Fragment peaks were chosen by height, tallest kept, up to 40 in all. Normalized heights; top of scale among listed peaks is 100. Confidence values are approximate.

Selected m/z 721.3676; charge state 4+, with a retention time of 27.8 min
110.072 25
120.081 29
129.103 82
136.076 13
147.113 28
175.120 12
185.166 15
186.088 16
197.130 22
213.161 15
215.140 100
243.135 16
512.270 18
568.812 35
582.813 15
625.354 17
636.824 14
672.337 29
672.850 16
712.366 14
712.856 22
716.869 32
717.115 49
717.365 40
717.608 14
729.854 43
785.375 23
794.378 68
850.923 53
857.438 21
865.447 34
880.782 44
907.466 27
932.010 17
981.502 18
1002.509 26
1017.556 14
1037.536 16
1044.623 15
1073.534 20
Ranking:
  EIADDHKLFLIEDAAQAHGAEFEGKK | 90%
Modifications: none; Elemental formula: C128H196N34O42; Theoretical neutral mass: 2881.4246 Da; Error: +5.8 ppm; Matched intensity: 72%; Cleavages seen: 12 of 25; Taxon: Methanococcus maripaludis; Neutral mass: 2881.441 Da; Order taken from the database: E1-I2, A3-K7, L8-F9, A15-Q16, G19-K25
Peak labels:
110.072 → H immonium
120.081 → F immonium
129.103 → y1-18
147.113 → y1
215.140 → a2
243.135 → b2
582.813 → b10-18^2
636.824 → y12^2
672.337 → y13^2
716.869 → precursor-18^4
717.115 → precursor-17^4
717.365 → precursor-17^4 isotope
729.854 → y14^2
785.375 → y15-18^2
794.378 → y15^2
850.923 → y16^2
865.447 → y8
880.782 → y24^3
907.466 → y17^2
1002.509 → y9
1037.536 → y19^2
1073.534 → y10

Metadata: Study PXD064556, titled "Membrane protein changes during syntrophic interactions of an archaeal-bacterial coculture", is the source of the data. The study covers Nitratidesulfovibrio vulgaris str. Hildenborough and Methanococcus maripaludis S2. The sample was digested using trypsin. The peptide ions were fragmented by HCD; the mass spectrometer was Orbitrap Exploris 480.